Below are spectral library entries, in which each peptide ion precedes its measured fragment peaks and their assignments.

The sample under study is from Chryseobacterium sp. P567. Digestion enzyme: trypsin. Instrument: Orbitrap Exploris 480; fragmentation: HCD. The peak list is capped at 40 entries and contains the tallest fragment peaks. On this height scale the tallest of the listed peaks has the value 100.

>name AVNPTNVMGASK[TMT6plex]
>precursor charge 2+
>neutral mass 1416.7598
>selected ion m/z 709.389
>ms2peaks
143.118;17 = a2,
171.113;17 = b2,
175.119;3,
181.097;3 = internal-PT-H2O,
186.123;4 = internal-VN-CO,
195.077;3,
199.108;5 = internal-PT,
202.078;30,
212.103;8 = internal-NP,
214.118;6 = internal-VN,
216.097;5 = internal-TN,
230.170;23 = tag ion,
285.156;14 = b3,
295.140;12 = internal-NPT-H2O,
313.151;20 = internal-NPT,
315.167;4 = internal-TNV,
341.146;10,
376.276;20 = y1,
384.224;10,
394.209;4,
412.219;15 = internal-VNPT,
427.194;4 = internal-NPTN,
463.308;24 = y2,
483.257;3 = b5,
509.234;5,
526.264;5,
534.267;3,
534.345;15 = y3,
537.231;3,
562.261;6,
567.313;4 = y9²⁺,
591.366;80 = y4,
597.299;3 = b6,
677.395;4,
722.406;100 = y5,
732.395;3,
821.473;27 = y6,
935.516;22 = y7,
1036.564;10 = y8,
1133.618;15 = y9
END
Est. probability: 0.99

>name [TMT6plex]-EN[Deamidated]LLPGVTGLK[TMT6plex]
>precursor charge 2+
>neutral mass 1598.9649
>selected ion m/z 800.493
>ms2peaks
110.071;4,
120.080;4,
136.075;7,
173.150;3,
175.119;7,
202.077;19,
230.170;38 = tag ion,
331.217;5 = a1,
344.213;5,
359.213;17 = b1,
376.275;20 = y1,
377.223;13,
402.255;6,
416.262;8,
474.239;100 = b2,
489.360;6 = y2,
546.380;14 = y3,
572.322;8,
587.323;28 = b3,
647.428;15 = y4,
672.413;6 = a4,
699.442;3,
700.407;25 = b4,
704.461;4,
778.470;3,
791.484;3 = precursor-H2O²⁺,
798.492;5,
803.518;5 = y6,
897.559;4,
900.569;61 = y7,
953.546;3 = b7,
1013.653;12 = y8,
1028.608;4,
1126.738;40 = y9,
1184.660;3,
1241.770;7 = y10,
1271.596;3,
1370.781;3,
1441.851;4,
1442.843;14
END
Est. probability: 0.99

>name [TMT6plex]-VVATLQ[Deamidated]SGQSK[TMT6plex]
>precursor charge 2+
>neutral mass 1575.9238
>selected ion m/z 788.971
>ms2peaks
136.076;12,
185.128;13,
202.078;79,
230.170;98 = tag ion,
301.244;16 = a1,
317.202;18,
329.238;32 = b1,
359.212;11,
376.276;21 = y1,
390.255;11,
403.159;8,
418.250;35,
428.307;20 = b2,
463.307;11 = y2,
499.344;20 = b3,
503.339;13,
531.334;26,
600.392;13 = b4,
632.381;14,
633.386;17,
658.379;12,
660.376;76,
661.379;100,
677.403;32,
678.407;38,
735.419;17 = y5,
756.944;24,
760.441;21,
761.442;55,
779.960;12 = precursor-H2O²⁺,
780.449;13 = precursor-NH3²⁺,
842.521;12 = b6,
864.460;11 = y6,
977.544;17 = y7,
1078.592;14 = y8,
1149.631;19 = y9,
1248.698;23 = y10,
1347.763;8,
1418.800;12,
1419.806;56
END
Est. probability: 0.99